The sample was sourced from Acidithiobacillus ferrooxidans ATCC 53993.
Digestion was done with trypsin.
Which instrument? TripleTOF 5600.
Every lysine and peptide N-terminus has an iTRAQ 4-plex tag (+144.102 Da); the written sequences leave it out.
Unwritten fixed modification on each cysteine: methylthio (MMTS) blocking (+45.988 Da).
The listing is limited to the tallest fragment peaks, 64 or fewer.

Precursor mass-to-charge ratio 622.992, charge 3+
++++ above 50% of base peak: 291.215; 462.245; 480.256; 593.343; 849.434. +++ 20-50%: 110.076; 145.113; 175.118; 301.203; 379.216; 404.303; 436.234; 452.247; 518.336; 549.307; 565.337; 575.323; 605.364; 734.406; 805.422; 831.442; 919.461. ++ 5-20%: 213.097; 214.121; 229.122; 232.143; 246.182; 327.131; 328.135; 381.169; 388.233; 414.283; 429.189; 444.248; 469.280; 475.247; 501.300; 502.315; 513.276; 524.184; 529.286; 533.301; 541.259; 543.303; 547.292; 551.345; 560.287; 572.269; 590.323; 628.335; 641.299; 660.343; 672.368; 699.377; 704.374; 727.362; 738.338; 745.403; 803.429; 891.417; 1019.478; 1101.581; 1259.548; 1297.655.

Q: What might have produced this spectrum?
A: SFTLPDNVDESNIK, very strong

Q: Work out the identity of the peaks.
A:
* 462.245 = b3-H2O
* 291.215 = y1
* 593.343 = b4
* 480.256 = b3
* 849.434 = y6
* 575.323 = b4-H2O
* 919.461 = b7
* 605.364 = y4
* 404.303 = y2
* 805.422 = b6
* 379.216 = b2
* 734.406 = y5
* 831.442 = y6-H2O
* 518.336 = y3
* 232.143 = b1
* 327.131 = internal PDN

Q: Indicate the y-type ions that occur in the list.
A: y1, y2, y3, y4, y5 and y6.

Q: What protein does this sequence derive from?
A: Hsp20/alpha crystallin family protein (DN052_15375, A0A2W1KDV3), residues 104 to 117.

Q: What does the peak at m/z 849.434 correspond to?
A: m/z 849.434 = y6; the last 6 residues (DESNIK), charge 1+.

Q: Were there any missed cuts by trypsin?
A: It has none.